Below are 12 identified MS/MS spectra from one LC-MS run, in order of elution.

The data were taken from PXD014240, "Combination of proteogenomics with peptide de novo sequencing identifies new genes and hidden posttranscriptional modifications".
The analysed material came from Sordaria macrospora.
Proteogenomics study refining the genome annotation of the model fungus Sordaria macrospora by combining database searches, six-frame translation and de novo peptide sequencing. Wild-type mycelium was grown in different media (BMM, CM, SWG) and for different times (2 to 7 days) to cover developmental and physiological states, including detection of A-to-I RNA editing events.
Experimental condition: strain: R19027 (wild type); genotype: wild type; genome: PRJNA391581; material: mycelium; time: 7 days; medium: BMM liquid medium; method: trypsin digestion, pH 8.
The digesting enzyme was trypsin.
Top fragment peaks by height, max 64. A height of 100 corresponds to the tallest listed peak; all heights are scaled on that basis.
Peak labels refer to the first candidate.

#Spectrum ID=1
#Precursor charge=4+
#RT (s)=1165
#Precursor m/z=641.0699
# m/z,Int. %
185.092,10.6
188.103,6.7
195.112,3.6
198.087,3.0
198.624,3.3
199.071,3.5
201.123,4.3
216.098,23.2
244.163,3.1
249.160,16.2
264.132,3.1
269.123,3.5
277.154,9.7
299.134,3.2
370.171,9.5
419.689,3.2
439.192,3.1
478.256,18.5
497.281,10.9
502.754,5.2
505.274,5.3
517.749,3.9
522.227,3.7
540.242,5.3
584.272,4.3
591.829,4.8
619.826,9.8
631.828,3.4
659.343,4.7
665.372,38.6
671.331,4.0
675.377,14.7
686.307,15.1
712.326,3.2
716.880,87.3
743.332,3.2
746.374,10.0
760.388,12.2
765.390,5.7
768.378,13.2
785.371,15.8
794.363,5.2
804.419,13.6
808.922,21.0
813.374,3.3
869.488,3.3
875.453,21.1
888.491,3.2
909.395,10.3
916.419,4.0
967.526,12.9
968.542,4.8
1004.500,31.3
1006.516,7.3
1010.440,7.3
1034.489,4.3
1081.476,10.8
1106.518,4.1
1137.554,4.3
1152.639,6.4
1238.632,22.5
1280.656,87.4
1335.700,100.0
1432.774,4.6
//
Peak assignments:
497.281  y4
665.372  y6 +PA
967.526  y9 +SSK
1238.632  y12 +PSS
619.826  y12^2+
1335.700  y13 +P
716.880  y14^2+ +P
478.256  y14^3+
760.388  y15^2+ +S
808.922  y16^2+ +P
216.098  b2 +NT
686.307  b7
659.343  y13-H2O^2+
198.087  b2-H2O
199.071  b2-NH3
299.134  b3-H2O
188.103  a2
185.092  internal PS
195.112  internal PP
269.123  internal PGN
370.171  internal TPGN
ID: NTTPGNTSTAPSPPPSSSSKPAPPQR (very likely, 90%)
Chemical formula: C107H173N33O40
Matched intensity: 52%
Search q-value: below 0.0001

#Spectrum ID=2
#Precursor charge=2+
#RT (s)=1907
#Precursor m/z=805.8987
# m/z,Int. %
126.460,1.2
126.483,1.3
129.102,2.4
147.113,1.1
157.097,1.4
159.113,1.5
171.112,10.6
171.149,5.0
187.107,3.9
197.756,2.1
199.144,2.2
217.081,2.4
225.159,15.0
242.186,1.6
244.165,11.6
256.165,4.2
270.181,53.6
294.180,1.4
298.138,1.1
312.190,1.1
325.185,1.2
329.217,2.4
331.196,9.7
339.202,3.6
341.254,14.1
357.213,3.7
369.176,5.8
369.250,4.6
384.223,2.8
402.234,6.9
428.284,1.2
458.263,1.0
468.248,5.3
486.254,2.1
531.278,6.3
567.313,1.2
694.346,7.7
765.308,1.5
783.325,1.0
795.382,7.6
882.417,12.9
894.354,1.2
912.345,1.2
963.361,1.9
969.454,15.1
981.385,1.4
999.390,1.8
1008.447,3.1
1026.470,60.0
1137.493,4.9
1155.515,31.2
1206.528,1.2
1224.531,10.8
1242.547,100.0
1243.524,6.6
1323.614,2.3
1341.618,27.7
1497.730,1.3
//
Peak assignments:
147.113  y1 +K
244.165  y2 +P
331.196  y3 +S
402.234  y4 +A
531.278  y5 +E
694.346  y6 +Y
795.382  y7 +T
882.417  y8 +S
969.454  y9 +S
1026.470  y10 +G
1155.515  y11 +E
1242.547  y12 +S
1341.618  y13 +V
171.112  b2 +LG
270.181  b3 +V
369.250  b4 +V
129.102  y1-H2O
384.223  y4-H2O
1008.447  y10-H2O
1137.493  y11-H2O
1224.531  y12-H2O
1323.614  y13-H2O
567.313  b6-H2O
242.186  a3
341.254  a4
157.097  internal GV
159.113  internal VS-CO
171.149  internal VV-CO
187.107  internal VS
199.144  internal VV
217.081  internal SE
256.165  internal GVV
ID: LGVVSEGSSTYEASPK (near certain, 99%)
Chemical formula: C69H111N17O27
Matched intensity: 86%
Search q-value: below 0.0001

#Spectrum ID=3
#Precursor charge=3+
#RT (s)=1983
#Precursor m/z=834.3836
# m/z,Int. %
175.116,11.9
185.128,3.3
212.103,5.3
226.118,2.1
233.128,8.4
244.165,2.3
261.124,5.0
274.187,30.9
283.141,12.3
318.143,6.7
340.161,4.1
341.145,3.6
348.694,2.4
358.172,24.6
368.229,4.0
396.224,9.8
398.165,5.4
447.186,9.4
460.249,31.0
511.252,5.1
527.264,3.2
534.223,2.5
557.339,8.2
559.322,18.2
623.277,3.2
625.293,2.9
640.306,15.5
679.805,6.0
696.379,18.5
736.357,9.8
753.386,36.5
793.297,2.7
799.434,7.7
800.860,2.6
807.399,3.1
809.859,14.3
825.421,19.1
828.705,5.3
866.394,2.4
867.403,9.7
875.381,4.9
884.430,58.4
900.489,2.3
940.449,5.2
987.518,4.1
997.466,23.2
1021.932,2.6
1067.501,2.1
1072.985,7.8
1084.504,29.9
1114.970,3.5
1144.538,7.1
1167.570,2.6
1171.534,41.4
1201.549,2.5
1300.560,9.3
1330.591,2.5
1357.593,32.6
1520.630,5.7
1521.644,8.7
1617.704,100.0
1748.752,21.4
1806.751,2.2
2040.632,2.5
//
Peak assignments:
175.116  y1 +R
274.187  y2 +V
460.249  y4 +GE
559.322  y5 +V
696.379  y6 +H
348.694  y6^2+
825.421  y7 +E
940.449  y8 +D
997.466  y9 +G
1084.504  y10 +S
1171.534  y11 +S
1300.560  y12 +E
1357.593  y13 +G
1617.704  y15 +PY
1748.752  y16 +M
358.172  b3 +KND
640.306  b6 +PNA
753.386  b7 +I
884.430  b8 +M
1144.538  b10 +PY
1201.549  b11 +G
1330.591  b12 +E
807.399  y7-H2O
800.860  y15-NH3^2+
226.118  b2-NH3
340.161  b3-H2O
341.145  b3-NH3
623.277  b6-NH3
736.357  b7-NH3
867.403  b8-NH3
828.705  p-NH3^3+
185.128  internal AI
212.103  internal PN
233.128  internal PY-CO
261.124  internal PY
283.141  internal PNA
318.143  internal PYG
396.224  internal PNAI
398.165  internal DPNA
447.186  internal PYGE
527.264  internal PNAIM
ID: KNDPNAIMPYGESSGDEHVGEVR (near certain, 99%)
Chemical formula: C104H161N31O39S
Matched intensity: 86%
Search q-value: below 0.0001

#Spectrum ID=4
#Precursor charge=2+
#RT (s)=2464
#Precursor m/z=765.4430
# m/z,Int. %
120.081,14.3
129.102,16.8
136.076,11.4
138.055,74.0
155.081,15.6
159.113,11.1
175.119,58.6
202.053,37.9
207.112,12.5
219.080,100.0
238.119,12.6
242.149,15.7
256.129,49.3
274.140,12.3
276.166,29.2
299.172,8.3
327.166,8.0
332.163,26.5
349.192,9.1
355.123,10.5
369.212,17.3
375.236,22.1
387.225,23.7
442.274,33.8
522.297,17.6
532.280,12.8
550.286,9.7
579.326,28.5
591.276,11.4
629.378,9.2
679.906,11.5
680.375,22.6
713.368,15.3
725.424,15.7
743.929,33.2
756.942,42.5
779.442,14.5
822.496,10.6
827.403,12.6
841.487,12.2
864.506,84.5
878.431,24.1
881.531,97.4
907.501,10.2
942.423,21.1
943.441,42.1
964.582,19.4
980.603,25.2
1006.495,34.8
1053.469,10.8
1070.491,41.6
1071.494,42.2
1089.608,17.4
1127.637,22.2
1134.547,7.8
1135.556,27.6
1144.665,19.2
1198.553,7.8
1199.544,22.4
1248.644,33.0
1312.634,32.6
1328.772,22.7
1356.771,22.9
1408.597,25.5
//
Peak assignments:
175.119  y1 +R
442.274  y4 +PGI
881.531  y8
980.603  y9 +V
274.140  b3 +ATT
387.225  b4 +L
550.286  b5 +Y
864.506  y8-NH3
155.081  b2-H2O
256.129  b3-H2O
369.212  b4-H2O
532.280  b5-H2O
136.076  Imm-Y
ID: ATTLYVPVSRPGIR (very likely, 90%)
Chemical formula: C69H116N20O19
Matched intensity: 28%
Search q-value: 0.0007
Probably mixed in: AM[Oxidation]LQQDM[Oxidation]TGFVTR, charge 2, m/z 765.36; its peaks: b2 219.080, y2 276.166, b3 332.163, y3 375.236, y5 579.326, y6 680.375, y7 827.403, y9 1070.491, y10 1198.553

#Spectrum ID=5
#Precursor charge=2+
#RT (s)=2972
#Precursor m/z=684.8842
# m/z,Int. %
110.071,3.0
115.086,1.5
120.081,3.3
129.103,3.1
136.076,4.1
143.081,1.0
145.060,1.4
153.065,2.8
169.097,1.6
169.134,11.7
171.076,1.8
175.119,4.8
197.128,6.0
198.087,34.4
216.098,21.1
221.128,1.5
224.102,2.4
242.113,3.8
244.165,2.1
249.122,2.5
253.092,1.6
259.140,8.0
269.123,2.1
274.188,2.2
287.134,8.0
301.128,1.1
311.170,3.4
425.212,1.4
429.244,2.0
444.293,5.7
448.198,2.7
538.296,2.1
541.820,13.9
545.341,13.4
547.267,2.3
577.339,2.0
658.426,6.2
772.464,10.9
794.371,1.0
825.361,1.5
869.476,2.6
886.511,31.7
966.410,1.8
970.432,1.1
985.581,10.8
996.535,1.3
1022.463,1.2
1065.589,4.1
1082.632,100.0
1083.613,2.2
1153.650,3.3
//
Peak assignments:
175.119  y1 +R
274.188  y2 +V
444.293  y4 +GL
545.341  y5 +T
658.426  y6 +L
772.464  y7 +N
886.511  y8 +N
985.581  y9 +V
1082.632  y10 +P
541.820  y10^2+
577.339  y11^2+ +A
145.060  b2 +GS
216.098  b3 +A
287.134  b4 +A
869.476  y8-NH3
198.087  b3-H2O
269.123  b4-H2O
259.140  a4
115.086  internal AA-CO
143.081  internal AA
169.097  internal AP
169.134  internal PV-CO
197.128  internal PV
311.170  internal PVN
425.212  internal PVNN
538.296  internal PVNNL
ID: GSAAPVNNLTGLVR (near certain, 99%)
Chemical formula: C58H101N19O19
Matched intensity: 84%
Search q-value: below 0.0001

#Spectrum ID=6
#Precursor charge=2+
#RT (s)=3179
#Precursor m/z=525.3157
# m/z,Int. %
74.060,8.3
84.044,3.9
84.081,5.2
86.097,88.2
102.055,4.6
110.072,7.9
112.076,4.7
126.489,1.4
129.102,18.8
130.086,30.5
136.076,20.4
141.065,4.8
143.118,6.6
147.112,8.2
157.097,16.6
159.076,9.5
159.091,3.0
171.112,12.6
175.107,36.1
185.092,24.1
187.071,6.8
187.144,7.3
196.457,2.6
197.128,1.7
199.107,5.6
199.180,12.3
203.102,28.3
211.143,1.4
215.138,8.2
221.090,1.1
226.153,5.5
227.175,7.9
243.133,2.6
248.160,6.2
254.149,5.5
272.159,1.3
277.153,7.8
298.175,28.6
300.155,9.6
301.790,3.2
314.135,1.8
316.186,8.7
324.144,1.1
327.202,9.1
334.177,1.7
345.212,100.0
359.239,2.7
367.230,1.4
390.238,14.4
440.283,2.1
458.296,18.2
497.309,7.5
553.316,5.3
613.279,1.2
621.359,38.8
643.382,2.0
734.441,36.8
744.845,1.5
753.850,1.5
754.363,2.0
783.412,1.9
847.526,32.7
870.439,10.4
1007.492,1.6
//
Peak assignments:
147.112  y1 +K
248.160  y2 +T
345.212  y3 +P
458.296  y4 +L
621.359  y5 +Y
734.441  y6 +L
847.526  y7 +L
203.102  b2 +TT
316.186  b3 +L
129.102  y1-H2O
130.086  y1-NH3
327.202  y3-H2O
440.283  y4-H2O
185.092  b2-H2O
298.175  b3-H2O
74.060  a1
175.107  a2
171.112  internal PT-CO
187.144  internal TL-CO
197.128  internal TL-H2O
199.107  internal PT
199.180  internal LL-CO
211.143  internal LP
215.138  internal TL
227.175  internal LL
277.153  internal LY
390.238  internal LLY
84.081  Imm-K-NH3
86.097  Imm-L/I
136.076  Imm-Y
ID: TTLLYLPTK (near certain, 99%)
Chemical formula: C50H84N10O14
Matched intensity: 81%
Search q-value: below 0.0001

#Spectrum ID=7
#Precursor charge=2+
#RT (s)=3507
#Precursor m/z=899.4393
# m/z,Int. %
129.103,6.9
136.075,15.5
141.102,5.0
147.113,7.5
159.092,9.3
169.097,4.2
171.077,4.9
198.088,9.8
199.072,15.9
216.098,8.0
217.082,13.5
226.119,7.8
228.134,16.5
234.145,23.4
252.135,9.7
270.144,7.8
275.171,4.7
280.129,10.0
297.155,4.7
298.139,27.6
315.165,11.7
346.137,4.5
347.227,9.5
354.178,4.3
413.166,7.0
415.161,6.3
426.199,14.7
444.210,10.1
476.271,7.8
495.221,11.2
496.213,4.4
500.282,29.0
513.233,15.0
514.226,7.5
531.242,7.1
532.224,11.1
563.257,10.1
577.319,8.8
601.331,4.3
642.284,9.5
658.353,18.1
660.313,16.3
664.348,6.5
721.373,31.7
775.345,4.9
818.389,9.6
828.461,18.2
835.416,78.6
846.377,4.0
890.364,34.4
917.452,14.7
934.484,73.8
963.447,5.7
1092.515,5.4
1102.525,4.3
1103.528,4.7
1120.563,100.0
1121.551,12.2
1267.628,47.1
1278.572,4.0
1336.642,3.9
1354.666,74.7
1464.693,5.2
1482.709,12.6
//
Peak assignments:
147.113  y1 +K
234.145  y2 +S
347.227  y3 +I
476.271  y4 +E
577.319  y5 +T
664.348  y6 +S
721.373  y7 +G
835.416  y8 +N
934.484  y9 +V
1120.563  y10 +W
1267.628  y11 +F
1354.666  y12 +S
1482.709  y13 +Q
217.082  b2 +ES
444.210  b4 +VQ
531.242  b5 +S
963.447  b8 +FWV
129.103  y1-H2O
818.389  y8-NH3
917.452  y9-NH3
1103.528  y10-NH3
1336.642  y12-H2O
199.072  b2-H2O
298.139  b3-H2O
426.199  b4-H2O
513.233  b5-H2O
846.377  b7-H2O
198.088  internal QS-H2O
216.098  internal QS
228.134  internal VQ
297.155  internal SVQ-H2O
315.165  internal SVQ
159.092  Imm-W
ID: ESVQSFWVNGSTEISK (near certain, 99%)
Chemical formula: C79H120N20O28
Matched intensity: 70%
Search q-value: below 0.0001

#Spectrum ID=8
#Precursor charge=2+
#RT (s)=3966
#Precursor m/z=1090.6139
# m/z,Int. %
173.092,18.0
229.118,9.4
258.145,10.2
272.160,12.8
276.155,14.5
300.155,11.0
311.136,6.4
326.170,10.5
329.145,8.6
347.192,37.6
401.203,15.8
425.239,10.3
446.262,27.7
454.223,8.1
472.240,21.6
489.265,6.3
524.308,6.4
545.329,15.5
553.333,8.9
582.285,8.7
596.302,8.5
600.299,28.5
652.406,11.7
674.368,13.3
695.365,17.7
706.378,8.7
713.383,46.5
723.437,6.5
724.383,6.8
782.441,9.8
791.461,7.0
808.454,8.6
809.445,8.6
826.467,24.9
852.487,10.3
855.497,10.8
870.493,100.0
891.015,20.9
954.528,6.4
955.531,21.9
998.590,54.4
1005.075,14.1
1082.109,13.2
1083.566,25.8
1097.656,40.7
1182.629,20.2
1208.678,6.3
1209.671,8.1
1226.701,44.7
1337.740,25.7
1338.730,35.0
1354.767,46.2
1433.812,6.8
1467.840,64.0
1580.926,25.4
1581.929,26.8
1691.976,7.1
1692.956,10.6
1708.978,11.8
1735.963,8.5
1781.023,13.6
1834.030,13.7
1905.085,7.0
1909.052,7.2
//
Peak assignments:
276.155  y2 +EK
347.192  y3 +A
446.262  y4 +V
545.329  y5 +V
674.368  y6 +E
870.493  y8 +PV
998.590  y9 +K
1097.656  y10 +V
1226.701  y11 +E
1354.767  y12 +Q
1467.840  y13 +L
1580.926  y14 +L
1708.978  y15 +Q
1909.052  y17 +EA
173.092  b2 +TA
272.160  b3 +V
401.203  b4 +E
472.240  b5 +A
600.299  b6 +Q
713.383  b7 +L
826.467  b8 +L
954.528  b9 +Q
1083.566  b10 +E
1182.629  b11 +V
1834.030  b17
1905.085  b18 +A
258.145  y2-H2O
852.487  y8-H2O
1208.678  y11-H2O
1209.671  y11-NH3
1337.740  y12-NH3
582.285  b6-H2O
695.365  b7-H2O
808.454  b8-H2O
809.445  b8-NH3
229.118  internal VE
300.155  internal AVE
311.136  internal EAQ-H2O
326.170  internal PVE
329.145  internal EAQ
425.239  internal PVEV
524.308  internal PVEVV
1581.929  y14 iso1
ID: TAVEAQLLQEVKPVEVVAEK (near certain, 99%)
Chemical formula: C97H166N24O32
Matched intensity: 79%
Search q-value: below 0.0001

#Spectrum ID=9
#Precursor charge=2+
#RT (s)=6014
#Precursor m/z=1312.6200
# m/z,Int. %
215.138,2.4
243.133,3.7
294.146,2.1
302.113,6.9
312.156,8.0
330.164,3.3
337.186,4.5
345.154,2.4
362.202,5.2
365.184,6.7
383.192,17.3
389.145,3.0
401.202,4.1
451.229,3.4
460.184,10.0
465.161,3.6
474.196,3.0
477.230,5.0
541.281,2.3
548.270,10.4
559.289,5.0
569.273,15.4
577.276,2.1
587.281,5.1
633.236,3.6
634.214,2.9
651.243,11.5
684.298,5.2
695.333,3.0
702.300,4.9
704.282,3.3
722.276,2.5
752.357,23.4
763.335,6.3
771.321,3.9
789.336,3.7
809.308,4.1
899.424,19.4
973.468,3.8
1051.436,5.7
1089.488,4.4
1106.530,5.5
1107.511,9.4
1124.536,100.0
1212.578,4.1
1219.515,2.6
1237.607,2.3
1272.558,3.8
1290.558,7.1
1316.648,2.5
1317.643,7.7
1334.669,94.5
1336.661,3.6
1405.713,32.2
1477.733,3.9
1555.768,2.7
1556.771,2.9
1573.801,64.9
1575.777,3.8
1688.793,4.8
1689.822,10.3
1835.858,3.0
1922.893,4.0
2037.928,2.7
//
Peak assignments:
362.202  y3 +NTK
477.230  y4 +D
548.270  y5 +A
695.333  y6 +F
752.357  y7 +G
899.424  y8 +F
1124.536  y10 +PQ
1237.607  y11 +L
1334.669  y12 +P
1405.713  y13 +A
1573.801  y15 +PA
1922.893  y18 +SFD
2037.928  y19 +D
243.133  b2 +EL
330.164  b3 +S
401.202  b4 +A
587.281  b5 +W
702.300  b6 +D
789.336  b7 +S
1051.436  b9 +FD
1219.515  b11 +PA
1290.558  b12 +A
1106.530  y10-H2O
1107.511  y10-NH3
1316.648  y12-H2O
1317.643  y12-NH3
1555.768  y15-H2O
1556.771  y15-NH3
312.156  b3-H2O
383.192  b4-H2O
569.273  b5-H2O
684.298  b6-H2O
771.321  b7-H2O
1272.558  b12-H2O
215.138  a2
559.289  a5
302.113  internal WD
337.186  internal PAAP
345.154  internal SAW
389.145  internal WDS
460.184  internal SAWD
465.161  internal DSFD
577.276  internal PQFGF
ID: ELSAWDSFDPAAPLPQFGFADNTK (near certain, 99%)
Chemical formula: C121H170N28O38
Matched intensity: 85%
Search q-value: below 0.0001

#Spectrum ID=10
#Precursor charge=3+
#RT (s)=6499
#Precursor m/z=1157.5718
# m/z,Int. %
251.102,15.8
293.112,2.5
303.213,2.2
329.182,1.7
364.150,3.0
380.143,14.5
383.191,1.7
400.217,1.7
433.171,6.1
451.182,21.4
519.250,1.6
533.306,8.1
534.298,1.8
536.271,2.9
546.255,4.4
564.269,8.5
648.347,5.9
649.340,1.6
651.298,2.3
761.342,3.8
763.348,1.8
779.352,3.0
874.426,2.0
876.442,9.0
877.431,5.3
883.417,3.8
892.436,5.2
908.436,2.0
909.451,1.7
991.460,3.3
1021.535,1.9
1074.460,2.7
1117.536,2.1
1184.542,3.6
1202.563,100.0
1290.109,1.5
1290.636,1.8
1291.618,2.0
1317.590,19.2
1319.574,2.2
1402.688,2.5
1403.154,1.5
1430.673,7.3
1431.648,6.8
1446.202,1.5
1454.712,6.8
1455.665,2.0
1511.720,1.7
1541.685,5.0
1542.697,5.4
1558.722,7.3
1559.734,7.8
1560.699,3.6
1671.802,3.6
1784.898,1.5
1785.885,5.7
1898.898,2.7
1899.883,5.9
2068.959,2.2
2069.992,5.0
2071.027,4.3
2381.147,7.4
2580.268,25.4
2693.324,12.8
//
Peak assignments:
303.213  y2 +RK
533.306  y4 +TE
763.348  y6 +DD
876.442  y7 +L
991.460  y8 +D
1202.563  y10 +PN
1317.590  y11 +D
1430.673  y12 +L
1558.722  y13 +Q
1671.802  y14 +I
1784.898  y15 +L
251.102  b2 +SY
380.143  b3 +E
451.182  b4 +A
564.269  b5 +L
651.298  b6 +S
779.352  b7 +Q
892.436  b8 +I
1184.542  y10-H2O
1541.685  y13-NH3
433.171  b4-H2O
546.255  b5-H2O
761.342  b7-H2O
874.426  b8-H2O
536.271  a5
293.112  internal YE
329.182  internal LSQ
364.150  internal YEA
400.217  internal ALSQ
1542.697  y13-NH3 iso1
1559.734  y13 iso1
ID: SYEALSQIAQFYGIDLIQLDPNDLDDTERK (near certain, 99%)
Chemical formula: C153H236N38O54
Matched intensity: 67%
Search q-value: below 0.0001

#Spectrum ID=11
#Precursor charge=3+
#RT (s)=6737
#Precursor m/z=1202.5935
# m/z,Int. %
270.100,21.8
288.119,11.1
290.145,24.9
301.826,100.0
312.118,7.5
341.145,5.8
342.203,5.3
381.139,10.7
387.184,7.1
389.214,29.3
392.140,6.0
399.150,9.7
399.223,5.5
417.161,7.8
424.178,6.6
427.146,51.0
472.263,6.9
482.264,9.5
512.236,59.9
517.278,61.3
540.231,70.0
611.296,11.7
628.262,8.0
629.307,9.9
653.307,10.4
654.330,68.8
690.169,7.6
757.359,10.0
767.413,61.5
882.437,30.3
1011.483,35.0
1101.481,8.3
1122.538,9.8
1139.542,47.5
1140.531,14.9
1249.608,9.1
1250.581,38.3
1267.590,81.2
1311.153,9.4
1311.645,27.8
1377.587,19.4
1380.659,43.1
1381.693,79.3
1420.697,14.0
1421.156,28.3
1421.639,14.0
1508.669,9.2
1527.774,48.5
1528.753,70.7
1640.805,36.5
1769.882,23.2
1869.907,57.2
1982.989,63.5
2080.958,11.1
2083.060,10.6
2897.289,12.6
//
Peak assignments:
290.145  y2 +DR
389.214  y3 +V
517.278  y4 +Q
654.330  y5 +H
767.413  y6 +L
882.437  y7 +D
1011.483  y8 +E
1139.542  y9 +Q
1267.590  y10 +Q
1527.774  y12 +FL
342.203  b3 +VLE
399.223  b4 +G
629.307  b6 +TE
757.359  b7 +Q
1249.608  y10-H2O
1250.581  y10-NH3
482.264  b5-H2O
611.296  b6-H2O
288.119  internal EGT
417.161  internal EGTE
ID: VLEGTEQTQDEFFVLTQLFLQQEDLHQVDR (very likely, 90%)
Chemical formula: C160H245N41O54
Matched intensity: 39%
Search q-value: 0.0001

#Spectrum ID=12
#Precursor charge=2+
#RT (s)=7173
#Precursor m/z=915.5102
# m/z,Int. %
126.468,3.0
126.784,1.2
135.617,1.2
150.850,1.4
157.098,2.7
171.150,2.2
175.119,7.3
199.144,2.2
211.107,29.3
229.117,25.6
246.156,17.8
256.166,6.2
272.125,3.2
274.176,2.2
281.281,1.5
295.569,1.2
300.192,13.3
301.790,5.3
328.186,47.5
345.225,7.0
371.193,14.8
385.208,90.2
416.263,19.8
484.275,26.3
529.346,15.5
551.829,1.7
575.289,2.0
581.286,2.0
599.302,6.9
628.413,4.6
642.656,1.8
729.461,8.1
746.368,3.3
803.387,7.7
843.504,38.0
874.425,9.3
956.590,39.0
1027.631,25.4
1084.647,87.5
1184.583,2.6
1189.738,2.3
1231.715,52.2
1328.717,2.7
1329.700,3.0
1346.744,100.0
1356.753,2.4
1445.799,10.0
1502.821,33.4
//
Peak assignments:
175.119  y1 +R
246.156  y2 +A
345.225  y3 +V
416.263  y4 +A
529.346  y5 +I
628.413  y6 +V
729.461  y7 +T
843.504  y8 +N
956.590  y9 +L
1027.631  y10 +A
1084.647  y11 +G
1231.715  y12 +F
1346.744  y13 +D
1445.799  y14 +V
1502.821  y15 +G
229.117  b2 +[Acetyl]-SV
328.186  b3 +V
385.208  b4 +G
484.275  b5 +V
599.302  b6 +D
746.368  b7 +F
803.387  b8 +G
874.425  b9 +A
211.107  b2-H2O
581.286  b6-H2O
1184.583  b12-H2O
300.192  a3
157.098  internal VG
171.150  internal VV-CO
199.144  internal VV
256.166  internal VVG
272.125  internal GVD
371.193  internal VGVD
ID: [Acetyl]-SVVGVDFGALNTVIAVAR (near certain, 99%)
Chemical formula: C82H136N22O25
Matched intensity: 96%
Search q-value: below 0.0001